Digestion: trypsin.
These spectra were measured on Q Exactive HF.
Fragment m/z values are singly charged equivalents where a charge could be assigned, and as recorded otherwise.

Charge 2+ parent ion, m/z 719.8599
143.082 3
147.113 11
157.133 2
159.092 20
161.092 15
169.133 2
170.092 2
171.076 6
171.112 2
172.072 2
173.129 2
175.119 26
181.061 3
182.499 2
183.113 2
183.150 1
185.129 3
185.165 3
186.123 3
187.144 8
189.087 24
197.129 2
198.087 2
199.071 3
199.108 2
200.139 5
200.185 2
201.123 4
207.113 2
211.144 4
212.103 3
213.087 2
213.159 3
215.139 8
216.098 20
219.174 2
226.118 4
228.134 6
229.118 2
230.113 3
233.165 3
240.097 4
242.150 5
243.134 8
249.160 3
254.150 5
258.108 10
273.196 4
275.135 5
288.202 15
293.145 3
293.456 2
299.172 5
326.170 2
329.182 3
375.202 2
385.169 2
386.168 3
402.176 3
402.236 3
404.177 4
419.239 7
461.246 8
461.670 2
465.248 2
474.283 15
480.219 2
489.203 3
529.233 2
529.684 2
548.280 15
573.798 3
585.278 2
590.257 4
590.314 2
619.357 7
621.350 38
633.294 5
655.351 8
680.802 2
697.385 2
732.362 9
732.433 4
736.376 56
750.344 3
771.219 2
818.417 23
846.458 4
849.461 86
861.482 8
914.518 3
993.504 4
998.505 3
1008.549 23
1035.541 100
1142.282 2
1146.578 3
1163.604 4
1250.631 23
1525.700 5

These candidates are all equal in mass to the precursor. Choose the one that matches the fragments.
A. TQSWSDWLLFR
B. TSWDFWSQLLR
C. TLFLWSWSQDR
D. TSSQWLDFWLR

Final answer: D, TSSQWLDFWLR. Number of matched b and y ions: 4 for A, 4 for B, 2 for C and 12 for D.

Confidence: 99%
Matched peaks:
- imm. W, 159.092
- a2, 161.092
- b2-H2O, 171.076
- y1, 175.119
- b2, 189.087
- internal-SQ-H2O, 198.087
- internal-LD-CO, 201.123
- internal-SQ, 216.098
- internal-LD, 229.118
- b3-H2O, 258.108
- y2, 288.202
- b4-H2O, 386.168
- internal-SQW, 402.176
- b4, 404.177
- y3, 474.283
- b5, 590.257
- y4, 621.350
- y5, 736.376
- y6, 849.461
- y7, 1035.541
- y8-NH3, 1146.578
- y8, 1163.604
- y9, 1250.631